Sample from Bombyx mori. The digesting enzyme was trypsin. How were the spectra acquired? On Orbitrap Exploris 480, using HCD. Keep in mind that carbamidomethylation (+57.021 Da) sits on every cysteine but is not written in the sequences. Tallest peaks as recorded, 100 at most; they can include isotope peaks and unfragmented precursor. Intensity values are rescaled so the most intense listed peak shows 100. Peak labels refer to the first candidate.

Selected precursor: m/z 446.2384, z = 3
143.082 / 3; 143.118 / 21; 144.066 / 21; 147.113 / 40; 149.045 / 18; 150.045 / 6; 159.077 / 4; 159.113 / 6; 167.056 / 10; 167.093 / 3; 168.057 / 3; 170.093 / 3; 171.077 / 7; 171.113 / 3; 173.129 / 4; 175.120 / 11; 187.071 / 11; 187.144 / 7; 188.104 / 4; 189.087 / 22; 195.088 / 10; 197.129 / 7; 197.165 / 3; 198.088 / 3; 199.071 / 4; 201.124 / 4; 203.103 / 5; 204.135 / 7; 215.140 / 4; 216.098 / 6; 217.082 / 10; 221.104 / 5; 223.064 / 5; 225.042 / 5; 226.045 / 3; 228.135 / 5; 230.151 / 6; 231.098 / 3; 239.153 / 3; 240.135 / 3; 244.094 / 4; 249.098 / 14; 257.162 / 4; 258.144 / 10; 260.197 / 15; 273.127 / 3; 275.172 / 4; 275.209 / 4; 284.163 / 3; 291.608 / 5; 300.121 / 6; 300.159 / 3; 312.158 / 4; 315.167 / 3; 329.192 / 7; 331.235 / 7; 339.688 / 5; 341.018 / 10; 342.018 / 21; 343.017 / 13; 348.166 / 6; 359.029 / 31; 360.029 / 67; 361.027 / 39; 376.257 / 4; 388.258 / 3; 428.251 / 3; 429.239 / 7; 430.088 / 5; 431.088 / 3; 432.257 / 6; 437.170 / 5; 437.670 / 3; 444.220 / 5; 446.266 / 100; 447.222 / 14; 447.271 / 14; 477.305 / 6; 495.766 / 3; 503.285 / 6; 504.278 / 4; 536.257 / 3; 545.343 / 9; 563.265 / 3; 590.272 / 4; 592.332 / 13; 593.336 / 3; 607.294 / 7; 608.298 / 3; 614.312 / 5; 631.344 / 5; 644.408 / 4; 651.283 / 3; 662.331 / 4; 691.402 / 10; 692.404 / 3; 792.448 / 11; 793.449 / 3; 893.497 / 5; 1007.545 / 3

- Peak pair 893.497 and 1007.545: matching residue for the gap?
  Observed 114.048, residue mass 114.043, matched to asparagine (N).

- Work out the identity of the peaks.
  147.113 [y1] | 189.087 [a2] | 199.071 [b2-H2O] | 217.082 [b2] | 230.151 [y4-H2O++] | 239.153 [y4++] | 275.209 [y2] | 312.158 [b3-H2O] | 376.257 [y3] | 477.305 [y4] | 504.278 [y9++] | 592.332 [y5] | 593.336 [y5 isotope] | 691.402 [y6] | 692.404 [y6 isotope] | 792.448 [y7] | 793.449 [y7 isotope] | 893.497 [y8] | 1007.545 [y9]

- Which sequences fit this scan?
  - DTINTTVDTTKK - near certain, 99%

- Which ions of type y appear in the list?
  y1, y2, y3, y4, y5, y6, y7, y8 and y9.

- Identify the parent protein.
  Perilipin-4-like (A0A8R2DLM7), residues 721 to 732 (shared; other genes: 21).

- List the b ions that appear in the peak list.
  b2.